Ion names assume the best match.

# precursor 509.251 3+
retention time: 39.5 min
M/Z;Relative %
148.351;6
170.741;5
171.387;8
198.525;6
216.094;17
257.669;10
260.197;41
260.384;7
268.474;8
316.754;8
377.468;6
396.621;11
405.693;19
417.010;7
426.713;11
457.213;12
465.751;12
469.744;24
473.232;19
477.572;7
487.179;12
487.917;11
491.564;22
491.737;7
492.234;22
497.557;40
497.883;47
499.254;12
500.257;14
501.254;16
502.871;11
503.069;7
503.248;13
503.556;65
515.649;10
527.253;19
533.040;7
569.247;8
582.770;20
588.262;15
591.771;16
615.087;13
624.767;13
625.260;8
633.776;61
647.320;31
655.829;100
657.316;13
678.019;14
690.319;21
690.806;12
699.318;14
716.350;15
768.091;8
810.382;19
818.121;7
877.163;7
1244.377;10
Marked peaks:
y(2): 260.197
y(5): 647.320
y(6): 810.382
y(6)++: 405.693
y(7)++: 469.744
y(8)++: 527.253
y(9)++: 591.771
y(10)++: 655.829
b(2): 216.094
b(4): 473.232
b(5): 588.262
b(6): 716.350
b(9)++: 569.247
b(10)++: 633.776
b(11)++: 690.319
y(4)-NH3: 501.254
y(9)-H2O++: 582.770
b(6)-NH3: 699.318
b(10)-H2O++: 624.767
b(10)-NH3++: 625.260
precursor-H2O+++: 503.248
Ranked matches:
1. SQKEDKYEEEIK (0.99)
Backbone bonds with an ion: 9 of 11
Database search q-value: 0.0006
Protein: Tropomyosin alpha-3 chain (TPM3, P06753)
Residues: 216-227
Taxon: Homo sapiens
Precursor neutral mass: 1524.731 Da
Order taken from the database: S1-Q2

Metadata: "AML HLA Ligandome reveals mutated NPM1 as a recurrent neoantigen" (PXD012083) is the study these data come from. Organism(s): Homo sapiens. Experimental condition: material: peripheral blood mononuclear cells; clinical group: acute myeloid leukemia; extract: HLA-bound peptides (immunoprecipitation). Which protease was used? None; the peptides were measured undigested. Spectra were acquired by CID fragmentation.